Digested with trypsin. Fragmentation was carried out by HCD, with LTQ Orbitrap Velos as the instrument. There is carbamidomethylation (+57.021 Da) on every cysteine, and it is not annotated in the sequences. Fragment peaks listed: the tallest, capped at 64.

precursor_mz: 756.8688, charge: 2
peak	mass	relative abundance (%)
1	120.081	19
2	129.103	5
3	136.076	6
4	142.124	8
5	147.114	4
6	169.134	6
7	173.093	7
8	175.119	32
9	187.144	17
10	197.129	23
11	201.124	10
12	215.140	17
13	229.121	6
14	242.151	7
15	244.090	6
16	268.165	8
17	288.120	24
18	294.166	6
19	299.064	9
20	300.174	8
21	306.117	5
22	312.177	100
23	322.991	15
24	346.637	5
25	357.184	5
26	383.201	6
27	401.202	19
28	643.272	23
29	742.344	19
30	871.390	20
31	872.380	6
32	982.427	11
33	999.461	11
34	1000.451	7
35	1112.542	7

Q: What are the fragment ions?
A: 173.093 (internal TA) | 175.119 (y1) | 187.144 (a2) | 197.129 (b2-H2O) | 215.140 (b2) | 242.151 (internal LQ) | 268.165 (b3-H2O) | 288.120 (internal TAD) | 294.166 (y2-H2O) | 312.177 (y2) | 401.202 (b4) | 643.272 (y5) | 742.344 (y6) | 871.390 (y7) | 982.427 (y8-NH3) | 999.461 (y8) | 1112.542 (y9)

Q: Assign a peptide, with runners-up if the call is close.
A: LTADLQEVSEDHR
Chance of being right: 99%

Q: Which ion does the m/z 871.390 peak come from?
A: Peak at m/z 871.390, assigned y7: the last 7 residues (EVSEDHR), charge 1+.

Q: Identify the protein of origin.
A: Retinol-binding protein 3 (Rbp3, P49194), residues 684 to 696.